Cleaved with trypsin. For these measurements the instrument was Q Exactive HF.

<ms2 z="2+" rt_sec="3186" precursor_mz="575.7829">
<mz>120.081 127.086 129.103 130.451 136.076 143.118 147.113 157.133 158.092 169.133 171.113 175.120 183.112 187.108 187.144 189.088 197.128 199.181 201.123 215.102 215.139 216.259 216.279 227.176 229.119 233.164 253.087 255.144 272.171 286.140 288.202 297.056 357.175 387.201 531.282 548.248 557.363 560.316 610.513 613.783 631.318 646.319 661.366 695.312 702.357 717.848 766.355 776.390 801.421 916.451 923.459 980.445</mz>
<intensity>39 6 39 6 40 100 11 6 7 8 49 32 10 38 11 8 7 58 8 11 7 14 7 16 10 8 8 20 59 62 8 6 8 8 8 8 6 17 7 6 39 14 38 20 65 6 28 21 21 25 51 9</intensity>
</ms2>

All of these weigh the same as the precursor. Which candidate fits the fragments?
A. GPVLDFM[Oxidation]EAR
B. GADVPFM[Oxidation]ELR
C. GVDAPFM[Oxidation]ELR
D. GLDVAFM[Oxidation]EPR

Answer: D (GLDVAFM[Oxidation]EPR).

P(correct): 99%
Identified fragments: 143.12 a2; 702.36 y6-CH4SO; 286.14 b3; 272.17 y2; 171.11 b2; 120.08 immonium F; 631.32 y5-CH4SO; 175.12 y1; 766.36 y6; 916.45 y8-CH4SO; 801.42 y7-CH4SO; 255.14 y2-NH3; 695.31 y5; 980.45 y8; 548.25 y4; 158.09 y1-NH3